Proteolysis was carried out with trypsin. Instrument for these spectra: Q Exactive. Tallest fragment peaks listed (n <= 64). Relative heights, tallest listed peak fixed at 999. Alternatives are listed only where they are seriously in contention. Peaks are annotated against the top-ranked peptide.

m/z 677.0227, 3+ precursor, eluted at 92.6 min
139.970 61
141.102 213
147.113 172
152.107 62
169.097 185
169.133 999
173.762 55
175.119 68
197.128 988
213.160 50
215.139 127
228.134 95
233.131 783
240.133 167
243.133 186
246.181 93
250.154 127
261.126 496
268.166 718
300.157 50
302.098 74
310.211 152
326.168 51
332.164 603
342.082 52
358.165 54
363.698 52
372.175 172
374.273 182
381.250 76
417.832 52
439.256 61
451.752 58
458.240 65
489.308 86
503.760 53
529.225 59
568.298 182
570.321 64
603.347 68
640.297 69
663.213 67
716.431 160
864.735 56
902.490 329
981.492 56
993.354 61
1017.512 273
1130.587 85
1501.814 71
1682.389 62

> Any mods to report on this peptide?
Yes, the peptide carries oxidation on M1.

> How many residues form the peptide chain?
It has 18 residues.

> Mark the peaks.
mz,ion
147.113,y1
246.181,y2
374.273,y3
489.308,y4
603.347,y5
716.431,y6
902.490,y8
451.752,y8(2+)
1017.512,y9
1130.587,y10
261.126,b2
332.164,b3
197.128,b2-CH4SO
268.166,b3-CH4SO
233.131,a2
300.157,int. GEL
302.098,int. DGE
310.211,int. PVL
372.175,int. LEE
381.250,int. IAPV
439.256,int. PVLE
568.298,int. PVLEE

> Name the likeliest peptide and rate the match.
#1 M(ox)IAPVLEEIDGELNDKVK, 99%

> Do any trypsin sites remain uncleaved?
1: after K16.